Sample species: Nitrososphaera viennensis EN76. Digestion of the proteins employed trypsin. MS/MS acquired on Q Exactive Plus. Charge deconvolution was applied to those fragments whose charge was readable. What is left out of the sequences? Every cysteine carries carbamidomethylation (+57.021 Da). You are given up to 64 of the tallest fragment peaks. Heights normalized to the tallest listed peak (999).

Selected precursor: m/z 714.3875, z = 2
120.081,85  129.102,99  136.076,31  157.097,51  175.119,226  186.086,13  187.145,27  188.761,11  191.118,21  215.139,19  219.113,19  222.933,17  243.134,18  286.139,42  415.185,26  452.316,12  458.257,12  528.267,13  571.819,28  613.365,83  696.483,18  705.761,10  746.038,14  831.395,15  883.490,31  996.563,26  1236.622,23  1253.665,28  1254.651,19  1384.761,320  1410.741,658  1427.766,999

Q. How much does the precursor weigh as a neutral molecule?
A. In daltons, 1426.760, from (m/z − 1.00728) × 2.

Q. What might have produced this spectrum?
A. [+43.0058]-LEELMRPIVER
Assignment confidence: probable
Other possibilities: none found

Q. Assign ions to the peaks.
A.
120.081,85[?]  129.102,99[a1]  136.076,31[?]  157.097,51[b1]  175.119,226[y1]  186.086,13[?]  187.145,27[?]  188.761,11[?]  191.118,21[?]  215.139,19[?]  219.113,19[?]  222.933,17[?]  243.134,18[?]  286.139,42[b2]  415.185,26[b3]  452.316,12[?]  458.257,12[?]  528.267,13[b4]  571.819,28[y9^2+]  613.365,83[y5]  696.483,18[?]  705.761,10[?]  746.038,14[?]  831.395,15[?]  883.490,31[y7-NH3]  996.563,26[y8-NH3]  1236.622,23[b10-NH3]  1253.665,28[b10]  1254.651,19[y10-NH3]  1384.761,320[?]  1410.741,658[?]  1427.766,999[prec]